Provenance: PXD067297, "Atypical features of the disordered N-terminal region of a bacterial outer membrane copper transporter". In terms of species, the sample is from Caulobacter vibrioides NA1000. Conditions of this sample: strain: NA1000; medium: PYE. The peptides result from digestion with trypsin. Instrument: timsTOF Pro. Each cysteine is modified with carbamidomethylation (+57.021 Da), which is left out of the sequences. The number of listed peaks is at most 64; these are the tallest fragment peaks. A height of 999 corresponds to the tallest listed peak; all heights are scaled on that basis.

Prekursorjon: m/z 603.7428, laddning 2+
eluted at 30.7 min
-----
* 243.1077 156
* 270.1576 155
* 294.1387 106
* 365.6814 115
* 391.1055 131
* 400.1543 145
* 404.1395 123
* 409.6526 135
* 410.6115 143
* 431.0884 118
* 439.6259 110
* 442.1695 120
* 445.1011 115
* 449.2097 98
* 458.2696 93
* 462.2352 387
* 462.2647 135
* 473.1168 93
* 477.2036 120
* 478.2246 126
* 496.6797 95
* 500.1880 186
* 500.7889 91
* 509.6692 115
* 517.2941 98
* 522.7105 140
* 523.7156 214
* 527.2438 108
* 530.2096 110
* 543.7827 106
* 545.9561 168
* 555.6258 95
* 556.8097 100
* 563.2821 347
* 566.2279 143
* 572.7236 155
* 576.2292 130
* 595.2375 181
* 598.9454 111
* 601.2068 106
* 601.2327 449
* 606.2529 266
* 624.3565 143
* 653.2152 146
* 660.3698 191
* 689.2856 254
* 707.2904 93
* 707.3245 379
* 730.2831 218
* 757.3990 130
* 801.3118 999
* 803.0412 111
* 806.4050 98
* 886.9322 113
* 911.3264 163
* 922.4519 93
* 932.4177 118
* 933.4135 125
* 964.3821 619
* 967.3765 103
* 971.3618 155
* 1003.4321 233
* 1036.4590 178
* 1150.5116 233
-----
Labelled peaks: no assignments
Best match: no confident match